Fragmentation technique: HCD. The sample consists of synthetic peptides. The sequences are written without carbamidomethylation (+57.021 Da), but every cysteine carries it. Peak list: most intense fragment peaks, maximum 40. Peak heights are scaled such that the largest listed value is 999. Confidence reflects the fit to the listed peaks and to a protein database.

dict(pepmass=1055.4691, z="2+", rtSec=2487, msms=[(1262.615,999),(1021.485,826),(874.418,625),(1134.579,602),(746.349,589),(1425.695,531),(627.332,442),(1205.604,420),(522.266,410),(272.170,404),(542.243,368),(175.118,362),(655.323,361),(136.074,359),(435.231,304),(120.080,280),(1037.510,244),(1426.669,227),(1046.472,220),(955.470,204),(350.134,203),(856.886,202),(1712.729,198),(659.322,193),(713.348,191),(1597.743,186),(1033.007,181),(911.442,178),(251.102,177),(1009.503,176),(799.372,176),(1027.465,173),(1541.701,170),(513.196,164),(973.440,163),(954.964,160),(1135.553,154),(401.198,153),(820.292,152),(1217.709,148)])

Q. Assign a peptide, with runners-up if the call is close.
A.
1. YSFDGDYGALFQSHSYPR (confidence 99%)

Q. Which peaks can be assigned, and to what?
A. 120.08: immonium F | 136.07: immonium Y | 175.12: y1 | 251.10: b2 | 272.17: y2 | 350.13: internal SFD | 435.23: y3 | 513.20: b4 | 522.27: y4 | 659.32: y5 | 713.35: y12²⁺ | 746.35: y6 | 799.37: y14²⁺ | 856.89: y15²⁺ | 874.42: y7 | 1021.49: y8 | 1046.47: precursor-H2O²⁺ | 1134.58: y9 | 1205.60: y10 | 1262.62: y11 | 1425.70: y12 | 1597.74: y14

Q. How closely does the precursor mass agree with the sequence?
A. The m/z calculates to 1055.4687, so the error is +0.4 ppm.

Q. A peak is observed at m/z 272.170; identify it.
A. The identity of the m/z 272.170 peak is y2: the last 2 residues (PR), charge 1+.

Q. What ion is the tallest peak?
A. m/z 1262.615 corresponds to y11, i.e. the last 11 residues (GALFQSHSYPR), charge 1+.

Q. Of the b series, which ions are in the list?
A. b2 and b4.